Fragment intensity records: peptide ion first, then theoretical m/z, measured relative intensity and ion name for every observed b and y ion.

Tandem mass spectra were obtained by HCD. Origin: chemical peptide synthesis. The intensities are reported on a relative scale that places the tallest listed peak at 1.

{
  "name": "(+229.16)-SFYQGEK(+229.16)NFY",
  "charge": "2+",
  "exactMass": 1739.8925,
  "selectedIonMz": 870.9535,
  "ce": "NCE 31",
  "peaks": [[317.20, 0.43, "b1"], [464.27, 0.57, "b2"], [627.33, 0.43, "b3"], [649.86, 0.36, "b7^2"], [706.88, 1.00, "b8^2"], [755.39, 0.50, "b4"], [780.42, 0.93, "b9^2"], [800.45, 0.50, "y4"], [812.41, 0.14, "b5"], [929.49, 0.14, "y5"], [941.46, 0.50, "b6"], [986.51, 0.93, "y6"], [1114.57, 0.50, "y7"], [1277.64, 0.50, "y8"], [1424.70, 0.36, "y9"]]
}

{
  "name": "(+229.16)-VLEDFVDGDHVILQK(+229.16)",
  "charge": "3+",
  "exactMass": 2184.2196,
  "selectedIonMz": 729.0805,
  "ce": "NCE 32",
  "peaks": [[329.24, 0.06, "b1"], [376.28, 0.20, "y1"], [442.32, 0.02, "b2"], [483.82, 0.12, "y6^2"], [504.33, 0.36, "y2"], [569.84, 0.12, "y8^2"], [571.37, 0.04, "b3"], [617.42, 0.54, "y3"], [627.36, 0.02, "y9^2"], [678.84, 1.00, "b10^2"], [686.39, 0.16, "b4"], [728.37, 0.52, "b11^2"], [730.50, 0.82, "y4"], [750.42, 0.06, "y11^2"], [784.91, 0.28, "b12^2"], [829.57, 0.24, "y5"], [833.46, 0.10, "b5"], [841.45, 0.08, "b13^2"], [905.48, 0.04, "b14^2"], [929.00, 0.04, "y14^2"], [932.53, 0.06, "b6"], [966.63, 0.02, "y6"], [1047.56, 0.18, "b7"], [1104.58, 0.02, "b8"], [1219.60, 0.30, "b9"]]
}

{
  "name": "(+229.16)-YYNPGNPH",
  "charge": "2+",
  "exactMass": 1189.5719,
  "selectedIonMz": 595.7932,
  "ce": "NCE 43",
  "peaks": [[156.08, 0.82, "y1"], [253.13, 0.37, "y2"], [393.23, 0.54, "b1"], [521.25, 0.03, "y5"], [556.30, 0.50, "b2"], [670.34, 1.00, "b3"], [767.39, 0.06, "b4"], [824.41, 0.16, "b5"], [938.46, 0.10, "b6"]]
}

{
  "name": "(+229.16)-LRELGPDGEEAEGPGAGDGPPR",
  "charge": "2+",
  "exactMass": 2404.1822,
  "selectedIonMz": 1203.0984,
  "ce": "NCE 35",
  "peaks": [[175.12, 0.04, "y1"], [272.17, 0.01, "y2"], [343.25, 0.03, "b1"], [369.22, 0.05, "y3"], [426.25, 1.00, "y4"], [499.36, 0.04, "b2"], [628.40, 0.03, "b3"], [669.33, 0.01, "y7"], [741.48, 0.03, "b4"], [798.50, 0.02, "b5"], [823.41, 0.02, "y9"], [880.43, 0.16, "y10"], [990.48, 0.04, "b18^2"], [1010.58, 0.56, "b7"], [1018.99, 0.03, "b19^2"], [1080.51, 0.06, "y12"], [1196.65, 0.04, "b9"], [1209.55, 0.04, "y13"], [1325.69, 0.04, "b10"], [1395.61, 0.32, "y15"], [1525.77, 0.08, "b12"], [1582.79, 0.02, "b13"], [1607.69, 0.01, "y17"], [1664.71, 0.02, "y18"], [1777.80, 0.02, "y19"], [1906.84, 0.01, "y20"], [1979.95, 0.17, "b18"]]
}

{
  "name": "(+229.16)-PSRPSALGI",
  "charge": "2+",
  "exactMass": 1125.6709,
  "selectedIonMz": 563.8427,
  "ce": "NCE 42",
  "peaks": [[132.10, 0.50, "y1"], [189.12, 1.00, "y2"], [302.21, 0.12, "y3"], [334.21, 0.11, "b4^2"], [377.72, 0.41, "b5^2"], [413.24, 0.79, "b6^2"], [469.78, 0.48, "b7^2"], [498.30, 0.61, "b8^2"], [557.33, 0.39, "y6"], [570.36, 0.20, "b3"], [713.43, 0.07, "y7"], [754.44, 0.14, "b5"], [800.46, 0.16, "y8"], [825.48, 0.27, "b6"], [938.56, 0.11, "b7"], [995.58, 0.11, "b8"]]
}

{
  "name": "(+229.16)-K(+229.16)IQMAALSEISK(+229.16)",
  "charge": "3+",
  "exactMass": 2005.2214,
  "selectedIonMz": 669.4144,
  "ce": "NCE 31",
  "peaks": [[350.76, 0.04, "b2^2"], [376.28, 0.72, "y1"], [414.79, 0.19, "b3^2"], [463.31, 0.64, "y2"], [480.31, 0.28, "b4^2"], [515.83, 0.51, "b5^2"], [551.35, 1.00, "b6^2"], [576.39, 0.34, "y3"], [607.89, 0.79, "b7^2"], [651.40, 0.47, "b8^2"], [705.43, 0.23, "y4"], [715.93, 0.66, "b9^2"], [772.47, 0.28, "b10^2"], [792.47, 0.64, "y5"], [815.98, 0.30, "b11^2"], [905.55, 0.21, "y6"], [976.59, 0.17, "y7"], [1047.62, 0.11, "y8"], [1178.67, 0.11, "y9"]]
}

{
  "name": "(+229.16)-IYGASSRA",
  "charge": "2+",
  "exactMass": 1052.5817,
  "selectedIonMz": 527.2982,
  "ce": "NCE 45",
  "peaks": [[246.16, 0.12, "y2"], [333.19, 0.11, "y3"], [343.25, 1.00, "b1"], [420.22, 0.13, "y4"], [482.77, 0.19, "b7^2"], [491.26, 0.11, "y5"], [506.32, 0.46, "b2"], [548.28, 0.30, "y6"], [563.34, 0.99, "b3"], [634.38, 0.72, "b4"], [711.34, 0.39, "y7"], [721.41, 0.34, "b5"]]
}

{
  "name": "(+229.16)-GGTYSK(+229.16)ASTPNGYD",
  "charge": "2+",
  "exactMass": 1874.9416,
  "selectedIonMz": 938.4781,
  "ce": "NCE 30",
  "peaks": [[287.19, 0.07, "b1"], [344.21, 0.02, "b2"], [445.26, 0.07, "b3"], [562.33, 0.22, "b7^2"], [565.23, 0.57, "y5"], [605.85, 0.28, "b8^2"], [608.32, 0.11, "b4"], [656.37, 1.00, "b9^2"], [666.27, 0.07, "y6"], [695.36, 0.05, "b5"], [761.92, 0.46, "b11^2"], [790.43, 0.52, "b12^2"], [871.96, 0.89, "b13^2"], [1052.61, 0.09, "b6"], [1123.65, 0.08, "b7"], [1181.60, 0.03, "y9"], [1210.68, 0.12, "b8"], [1268.63, 0.08, "y10"], [1311.73, 0.28, "b9"], [1589.76, 0.03, "y13"]]
}

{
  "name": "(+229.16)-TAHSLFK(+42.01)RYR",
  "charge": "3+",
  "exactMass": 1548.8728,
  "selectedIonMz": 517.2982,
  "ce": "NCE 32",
  "peaks": [[175.12, 0.78, "y1"], [270.16, 0.72, "b3^2"], [313.68, 1.00, "b4^2"], [331.22, 0.12, "b1"], [332.70, 0.08, "y4^2"], [338.18, 0.19, "y2"], [370.22, 0.20, "b5^2"], [402.26, 0.60, "b2"], [406.23, 0.08, "y5^2"], [462.77, 0.09, "y6^2"], [494.28, 0.08, "y3"], [506.29, 0.49, "y7^2"], [539.31, 0.28, "b3"], [574.82, 0.13, "y8^2"], [606.86, 0.34, "b8^2"], [610.34, 0.18, "y9^2"], [626.35, 0.17, "b4"], [688.39, 0.39, "b9^2"], [739.43, 0.09, "b5"], [811.46, 0.12, "y5"]]
}